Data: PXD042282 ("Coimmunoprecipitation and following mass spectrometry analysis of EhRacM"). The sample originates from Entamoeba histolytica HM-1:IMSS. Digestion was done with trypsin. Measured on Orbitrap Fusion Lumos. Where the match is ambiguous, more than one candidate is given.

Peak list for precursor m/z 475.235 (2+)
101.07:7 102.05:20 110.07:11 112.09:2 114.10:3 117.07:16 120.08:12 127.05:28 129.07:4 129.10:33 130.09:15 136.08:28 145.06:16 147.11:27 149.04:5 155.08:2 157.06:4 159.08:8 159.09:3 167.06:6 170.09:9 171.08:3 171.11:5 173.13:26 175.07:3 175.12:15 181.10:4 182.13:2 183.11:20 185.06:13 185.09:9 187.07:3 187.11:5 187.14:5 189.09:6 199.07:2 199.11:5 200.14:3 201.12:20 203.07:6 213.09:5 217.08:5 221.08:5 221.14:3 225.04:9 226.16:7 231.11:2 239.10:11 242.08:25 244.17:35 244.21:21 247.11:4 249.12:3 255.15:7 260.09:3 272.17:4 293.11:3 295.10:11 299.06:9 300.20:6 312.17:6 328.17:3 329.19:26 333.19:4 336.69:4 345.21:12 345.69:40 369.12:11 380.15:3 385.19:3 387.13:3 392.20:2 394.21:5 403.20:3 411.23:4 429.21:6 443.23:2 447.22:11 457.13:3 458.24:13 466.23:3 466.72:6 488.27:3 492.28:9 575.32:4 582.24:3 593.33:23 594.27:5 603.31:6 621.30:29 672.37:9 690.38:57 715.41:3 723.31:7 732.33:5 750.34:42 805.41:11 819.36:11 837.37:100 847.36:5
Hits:
1. GSDPTFTPK (prob. 99%)
Mods: none
Theoretical neutral mass: 948.4553 Da
Matched intensity: 37%
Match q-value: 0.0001
Organism: Entamoeba histolytica
Precursor neutral mass: 948.455 Da
Labelled peaks:
* 117.07 = a2
* 120.08 = Imm-F
* 127.05 = b2-H2O
* 129.10 = y1-H2O
* 130.09 = y1-NH3
* 145.06 = b2
* 147.11 = y1
* 226.16 = y2-H2O
* 242.08 = b3-H2O
* 244.17 = y2
* 260.09 = b3
* 336.69 = y6-H2O²⁺
* 345.21 = y3
* 345.69 = y6²⁺
* 394.21 = y7-H2O²⁺
* 447.22 = internal PTFT
* 466.23 = p-H2O²⁺
* 466.72 = p-NH3²⁺
* 492.28 = y4
* 575.32 = y5-H2O
* 593.33 = y5
* 672.37 = y6-H2O
* 690.38 = y6
* 805.41 = y7